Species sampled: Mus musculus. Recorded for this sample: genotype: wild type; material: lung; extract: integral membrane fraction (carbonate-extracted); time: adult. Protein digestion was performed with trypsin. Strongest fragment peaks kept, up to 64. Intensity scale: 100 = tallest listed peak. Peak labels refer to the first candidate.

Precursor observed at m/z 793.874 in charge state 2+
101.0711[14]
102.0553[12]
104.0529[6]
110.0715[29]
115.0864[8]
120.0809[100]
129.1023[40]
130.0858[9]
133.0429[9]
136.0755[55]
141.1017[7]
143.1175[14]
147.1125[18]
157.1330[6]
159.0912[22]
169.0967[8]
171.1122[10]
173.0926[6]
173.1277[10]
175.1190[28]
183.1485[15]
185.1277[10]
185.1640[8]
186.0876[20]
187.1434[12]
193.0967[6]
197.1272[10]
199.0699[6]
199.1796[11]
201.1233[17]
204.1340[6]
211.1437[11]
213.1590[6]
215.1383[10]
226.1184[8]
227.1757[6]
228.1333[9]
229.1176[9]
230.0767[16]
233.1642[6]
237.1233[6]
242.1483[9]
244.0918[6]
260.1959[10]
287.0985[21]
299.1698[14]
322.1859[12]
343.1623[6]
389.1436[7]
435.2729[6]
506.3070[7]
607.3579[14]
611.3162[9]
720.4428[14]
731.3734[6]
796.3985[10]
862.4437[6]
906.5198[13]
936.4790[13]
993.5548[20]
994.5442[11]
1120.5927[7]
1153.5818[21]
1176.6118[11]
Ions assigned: 175.1190 y1 | 322.1859 y2 | 435.2729 y3 | 506.3070 y4 | 607.3579 y5 | 720.4428 y6 | 906.5198 y7 | 993.5548 y8 | 1153.5818 y9 | 230.0767 b2 | 287.0985 b3 | 120.0809 F immonium | 133.0429 C(cam) immonium | 159.0912 W immonium
Putative peptide: DNGFC[+57.0215]SWLTAIFR [high, 99%]
Elemental formula: C72H103N19O20S; Calculated mass: 1585.7347 Da; Share of listed intensity explained: 35%; Bond coverage: 11 of 12; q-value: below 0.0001; Protein's organism: Mus musculus